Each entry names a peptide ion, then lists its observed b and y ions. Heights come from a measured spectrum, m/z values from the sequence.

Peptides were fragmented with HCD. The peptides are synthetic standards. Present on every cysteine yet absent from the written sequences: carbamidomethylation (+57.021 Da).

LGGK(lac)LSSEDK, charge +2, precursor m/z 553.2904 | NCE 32
```
x 147.113; y 203; annotation y1
x 171.113; y 409; annotation b2
x 228.134; y 118; annotation b3
x 262.140; y 306; annotation y2
x 271.171; y 13; annotation b5^2+
x 339.669; y 6; annotation y6^2+
x 358.203; y 14; annotation b7^2+
x 391.182; y 68; annotation y3
x 428.250; y 355; annotation b4
x 439.727; y 97; annotation y7^2+
x 468.238; y 70; annotation y8^2+
x 478.214; y 234; annotation y4
x 480.238; y 13; annotation b9^2+
x 496.748; y 77; annotation y9^2+
x 541.334; y 47; annotation b5
x 565.246; y 721; annotation y5
x 628.366; y 17; annotation b6
x 678.330; y 873; annotation y6
x 878.447; y 137; annotation y7
x 935.468; y 456; annotation y8
x 959.468; y 3; annotation b9
x 992.490; y 1000; annotation y9
```

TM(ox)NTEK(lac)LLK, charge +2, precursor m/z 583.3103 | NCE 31
```
x 147.113; y 704; annotation y1
x 249.090; y 506; annotation b2
x 260.197; y 309; annotation y2
x 363.133; y 93; annotation b3
x 373.281; y 141; annotation y3
x 397.173; y 19; annotation b6^2+
x 464.181; y 18; annotation b4
x 510.258; y 52; annotation b8^2+
x 532.786; y 115; annotation y8^2+
x 573.397; y 189; annotation y4
x 593.224; y 40; annotation b5
x 702.440; y 176; annotation y5
x 793.340; y 71; annotation b6
x 803.487; y 309; annotation y6
x 917.530; y 1000; annotation y7
x 1064.566; y 37; annotation y8
```

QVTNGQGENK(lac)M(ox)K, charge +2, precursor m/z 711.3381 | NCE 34
```
x 147.113; y 464; annotation y1
x 294.148; y 1000; annotation y2
x 494.264; y 143; annotation y3
x 608.307; y 99; annotation y4
x 628.305; y 58; annotation b6
x 794.371; y 42; annotation y6
x 814.369; y 173; annotation b8
x 928.412; y 477; annotation b9
x 1093.494; y 86; annotation y9
x 1128.528; y 81; annotation b10
```